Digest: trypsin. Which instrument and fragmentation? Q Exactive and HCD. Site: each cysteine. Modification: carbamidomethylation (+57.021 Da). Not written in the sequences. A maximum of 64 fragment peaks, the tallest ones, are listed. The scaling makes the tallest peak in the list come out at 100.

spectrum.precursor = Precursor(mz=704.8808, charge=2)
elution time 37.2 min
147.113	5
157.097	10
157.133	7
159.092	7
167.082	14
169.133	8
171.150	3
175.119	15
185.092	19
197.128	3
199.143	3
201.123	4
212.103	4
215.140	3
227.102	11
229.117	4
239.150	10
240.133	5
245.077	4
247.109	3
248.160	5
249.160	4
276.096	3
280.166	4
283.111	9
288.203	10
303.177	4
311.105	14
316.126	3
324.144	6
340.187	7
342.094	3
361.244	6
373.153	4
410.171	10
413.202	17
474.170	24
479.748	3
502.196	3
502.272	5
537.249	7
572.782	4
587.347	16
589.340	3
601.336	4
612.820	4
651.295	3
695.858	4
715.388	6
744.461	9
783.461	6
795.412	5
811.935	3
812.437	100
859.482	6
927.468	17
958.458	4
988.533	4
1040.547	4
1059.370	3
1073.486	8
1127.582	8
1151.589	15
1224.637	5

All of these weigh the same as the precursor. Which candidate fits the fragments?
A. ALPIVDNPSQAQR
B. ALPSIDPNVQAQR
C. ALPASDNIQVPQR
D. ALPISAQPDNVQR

B
Matching b and y ions: 6 for A, 11 for B, 5 for C and 6 for D.

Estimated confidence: 0.99
Marked peaks:
157.133  a2
175.119  y1
303.177  y2
413.202  internal PSID
502.272  y4
601.336  y5
612.820  y11^2
715.388  y6
795.412  y7-NH3
812.437  y7
927.468  y8
1040.547  y9
1127.582  y10
1224.637  y11